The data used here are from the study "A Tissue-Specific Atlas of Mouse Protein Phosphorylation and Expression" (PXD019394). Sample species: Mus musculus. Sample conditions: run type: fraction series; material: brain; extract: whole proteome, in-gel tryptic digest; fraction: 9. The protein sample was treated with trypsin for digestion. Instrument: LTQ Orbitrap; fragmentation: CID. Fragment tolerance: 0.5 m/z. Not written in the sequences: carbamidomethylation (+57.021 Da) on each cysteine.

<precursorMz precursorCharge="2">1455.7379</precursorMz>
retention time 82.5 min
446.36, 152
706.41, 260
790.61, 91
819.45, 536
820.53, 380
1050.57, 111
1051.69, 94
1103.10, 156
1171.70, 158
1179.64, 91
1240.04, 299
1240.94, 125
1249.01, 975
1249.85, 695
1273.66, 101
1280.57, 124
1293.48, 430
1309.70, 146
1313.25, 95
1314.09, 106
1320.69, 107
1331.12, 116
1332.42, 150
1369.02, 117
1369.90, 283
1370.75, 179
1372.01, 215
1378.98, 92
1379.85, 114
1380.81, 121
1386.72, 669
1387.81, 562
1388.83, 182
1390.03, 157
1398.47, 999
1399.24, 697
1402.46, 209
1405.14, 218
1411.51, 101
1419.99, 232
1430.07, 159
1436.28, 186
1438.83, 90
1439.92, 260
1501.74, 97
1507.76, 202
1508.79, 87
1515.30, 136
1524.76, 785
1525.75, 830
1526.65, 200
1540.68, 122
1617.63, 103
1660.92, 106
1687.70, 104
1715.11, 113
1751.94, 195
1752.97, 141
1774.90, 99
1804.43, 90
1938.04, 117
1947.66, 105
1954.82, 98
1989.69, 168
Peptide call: DGIEPGHIPGSVNIPFTEFLTNEGLEK (90%)
Molecular formula: C131H200N32O43; Precursor error: +5.7 ppm; Matched intensity: 50%; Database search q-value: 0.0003; Source protein: 3-mercaptopyruvate sulfurtransferase (Mpst, Q99J99); Residues: 198-224; Species: Mus musculus; Neutral mass: 2909.461 Da
Peak identities: 446.36 (y4) | 706.41 (b7) | 819.45 (b8) | 1050.57 (y9) | 1051.69 (y9 isotope) | 1171.70 (y21 2+) | 1179.64 (y10) | 1249.01 (y23 2+) | 1273.66 (b13) | 1280.57 (y11) | 1313.25 (y24 2+) | 1369.90 (y25 2+) | 1386.72 (b14) | 1387.81 (b14 isotope) | 1398.47 (y26 2+) | 1507.76 (y13-NH3) | 1508.79 (y13-NH3 isotope) | 1524.76 (y13) | 1525.75 (y13 isotope) | 1751.94 (y15) | 1752.97 (y15 isotope) | 1938.04 (y17)